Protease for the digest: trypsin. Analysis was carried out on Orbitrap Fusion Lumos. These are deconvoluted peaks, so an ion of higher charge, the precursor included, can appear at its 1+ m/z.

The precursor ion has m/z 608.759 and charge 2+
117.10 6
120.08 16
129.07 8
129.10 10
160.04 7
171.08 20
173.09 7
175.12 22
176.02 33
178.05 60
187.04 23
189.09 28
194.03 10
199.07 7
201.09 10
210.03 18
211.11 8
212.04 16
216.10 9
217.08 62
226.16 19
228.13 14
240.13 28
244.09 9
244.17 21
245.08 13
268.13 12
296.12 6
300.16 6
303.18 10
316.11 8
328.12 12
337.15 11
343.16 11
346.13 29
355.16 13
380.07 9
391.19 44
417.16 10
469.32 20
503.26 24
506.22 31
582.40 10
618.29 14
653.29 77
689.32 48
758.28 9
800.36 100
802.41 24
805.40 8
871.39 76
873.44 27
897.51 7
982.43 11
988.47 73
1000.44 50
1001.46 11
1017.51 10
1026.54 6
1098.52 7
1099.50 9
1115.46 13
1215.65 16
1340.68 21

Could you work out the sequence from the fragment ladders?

Converting the precursor at m/z 608.759 (2+) to neutral mass gives 1215.503 Da.

y series, C-terminal residue first, counted from water plus a proton (19.018):
y1 175.12: +156.10 = R
y3 391.19: +216.07 = a gap consistent with D + T, or E + S
y4 506.22: +115.03 = D
y5 653.29: +147.07 = F
y6 800.36: +147.07 = F
y7 871.39: +71.03 = A
y8 1000.44: +129.05 = E
y9 1115.46: +115.02 = D
Whole peptide (MH+) minus the last y ion: 101.05 = T

Series: b; read from: N-terminus; start: a proton (1.007):
b2 217.08: +216.07 = a gap consistent with D + T, or E + S
b3 346.13: +129.05 = E
b4 417.16: +71.03 = A

Combined: TDEAFFD<gap 216.07>R. These steps give only the mass of each gap.

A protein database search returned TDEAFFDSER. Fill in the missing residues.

216.07 Da is SE, whose residues add up to 216.075.
Total: 1215.504 Da calculated, 1215.503 Da from the precursor.

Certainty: confident
What each peak is:
175.12: y1
391.19: y3
506.22: y4
653.29: y5
800.36: y6
871.39: y7
1000.44: y8
1115.46: y9
217.08: b2
346.13: b3
417.16: b4
982.43: y8-18
199.07: b2-18
328.12: b3-18
189.09: a2
173.09: internal-EA-28
201.09: internal-EA
245.08: internal-DE
316.11: internal-DEA
120.08: imm. F